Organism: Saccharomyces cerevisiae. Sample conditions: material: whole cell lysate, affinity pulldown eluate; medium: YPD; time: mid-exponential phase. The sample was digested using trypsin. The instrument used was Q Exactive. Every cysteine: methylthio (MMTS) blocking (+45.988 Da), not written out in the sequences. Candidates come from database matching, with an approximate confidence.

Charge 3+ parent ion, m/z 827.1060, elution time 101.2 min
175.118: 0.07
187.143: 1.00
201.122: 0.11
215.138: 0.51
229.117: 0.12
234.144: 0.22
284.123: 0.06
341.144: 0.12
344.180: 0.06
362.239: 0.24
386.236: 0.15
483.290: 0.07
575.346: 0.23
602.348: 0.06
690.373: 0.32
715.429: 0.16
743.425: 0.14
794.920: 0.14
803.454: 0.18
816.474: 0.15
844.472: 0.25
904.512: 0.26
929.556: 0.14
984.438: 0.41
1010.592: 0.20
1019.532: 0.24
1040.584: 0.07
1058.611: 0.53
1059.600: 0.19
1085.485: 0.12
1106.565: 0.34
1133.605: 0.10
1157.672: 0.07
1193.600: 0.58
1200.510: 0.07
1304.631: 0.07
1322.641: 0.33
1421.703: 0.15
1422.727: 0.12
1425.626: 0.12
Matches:
1) TLTGKTITLEVESSDTIDNVKSK: 99%
Elemental formula: C105H183N27O41
Calculated monoisotopic mass: 2478.3065 Da
Intensity explained: 73%
Bond coverage: 16 of 22
Residues whose order the peaks leave open: T1-L2, T3-T6, N19-V20, S22-K23
Labelled peaks: y2 234.14; y3 362.24; y5 575.35; y6 690.37; y7 803.45; y8 904.51; y9 1019.53; y10 1106.57; y11 1193.60; y12 1322.64; y13 1421.70; b2 215.14; b6 602.35; b7 715.43; b8 816.47; b9 929.56; b10 1058.61; b11 1157.67; y12-H2O 1304.63; b5-H2O 483.29; b10-H2O 1040.58; a2 187.14; int. EV-CO 201.12; int. EV 229.12; int. TLE 344.18